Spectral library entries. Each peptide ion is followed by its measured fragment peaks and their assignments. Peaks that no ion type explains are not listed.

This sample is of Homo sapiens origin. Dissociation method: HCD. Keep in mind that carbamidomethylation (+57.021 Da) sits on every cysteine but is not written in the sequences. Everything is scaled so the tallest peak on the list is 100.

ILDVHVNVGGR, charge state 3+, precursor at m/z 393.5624
110.073 43 = imm. H
112.089 1 = imm. R-NH3
158.094 5 = y(1)-NH3
175.121 7 = y(1)
186.126 2 = int VN-CO
199.183 30 = a(2)
201.126 3 = int LD-CO
209.142 18 = int VH-CO
214.121 4 = int VN
227.178 7 = b(2)
229.121 8 = int LD
237.137 30 = int VH
272.138 4 = y(3)-NH3
289.165 14 = y(3)
336.208 4 = int VHV
351.182 2 = int HVN
352.166 30 = int DVH
369.709 42 = y(7)++
388.235 13 = y(4)
419.243 14 = y(8)++
450.251 1 = int VHVN
451.239 4 = int DVHV
465.252 14 = int LDVH
468.243 3 = y(9)-NH3++
476.757 16 = y(9)++
485.254 8 = y(5)-NH3
502.279 82 = y(5)
533.303 16 = y(10)++
584.326 3 = y(6)-NH3
601.349 100 = y(6)
721.387 3 = y(7)-NH3
738.409 36 = y(7)
837.479 6 = y(8)
952.505 2 = y(9)
Estimated probability: 99%

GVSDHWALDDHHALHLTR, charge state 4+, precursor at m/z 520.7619
110.072 68 = imm. H
129.103 100 = a(2)
157.098 9 = b(2)
175.120 18 = y(1)
253.095 5 = int DH
263.660 15 = y(4)++
276.168 6 = y(2)
322.117 19 = int SDH-H2O
324.150 5 = int HW
328.856 5 = y(8)+++
340.126 27 = int SDH
352.201 7 = int HLT
389.253 24 = y(3)
424.252 55 = y(7)++
492.781 34 = y(8)++
526.209 6 = int SDHW
526.314 26 = y(4)
550.295 16 = y(9)++
574.630 23 = y(14)+++
612.973 5 = y(15)+++
635.975 7 = b(17)+++
639.396 31 = y(5)
641.984 30 = y(16)+++
642.319 50 = y(16)+++ isotope
664.354 17 = y(11)++
690.867 8 = y(12)-H2O++
699.870 39 = y(12)++
710.441 41 = y(6)
721.311 5 = b(13)++
753.333 5 = b(7)
783.904 7 = y(13)-H2O++
792.909 26 = y(13)++
847.493 15 = y(7)
Estimated probability: 99%

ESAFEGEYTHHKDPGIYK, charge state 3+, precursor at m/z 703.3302
110.072 4 = imm. H
120.081 66 = imm. F
129.103 7 = y(1)-H2O
130.086 4 = y(1)-NH3
136.076 8 = imm. Y
147.114 7 = y(1)
155.082 4 = int PG
189.088 6 = a(2)
191.118 6 = int AF-CO
199.072 18 = b(2)-H2O
217.083 6 = b(2)
219.114 5 = int AF
270.108 17 = b(3)-H2O
277.120 6 = int FE
310.177 11 = y(2)
417.180 8 = b(4)-H2O
577.337 100 = y(5)
679.851 7 = y(11)++
697.319 8 = precursor-H2O+++
772.879 59 = y(13)++
828.397 10 = y(14)-H2O++
837.401 26 = y(14)++
910.937 32 = y(15)++
946.449 8 = y(16)++
957.524 7 = y(8)
Estimated probability: 99%

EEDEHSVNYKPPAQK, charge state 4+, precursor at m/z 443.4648
101.072 4 = imm. Q
102.056 18 = a(1)
110.072 17 = imm. H
129.103 100 = y(1)-H2O
130.087 18 = y(1)-NH3
136.076 64 = imm. Y
147.113 24 = y(1)
241.083 21 = b(2)-H2O
257.161 5 = y(2)-H2O
258.146 8 = y(2)-NH3
266.151 5 = int PPA
270.662 25 = y(5)++
297.156 4 = int PAQ
346.209 4 = y(3)
382.138 4 = int DEH
394.209 7 = int PPAQ
423.563 6 = y(11)+++
469.167 4 = int DEHS
473.263 6 = y(8)++
504.922 9 = y(13)+++
523.291 4 = y(5)-NH3
540.316 80 = y(5)
566.311 4 = y(10)++
668.406 5 = y(6)
922.348 4 = b(8)-H2O
Estimated probability: 99%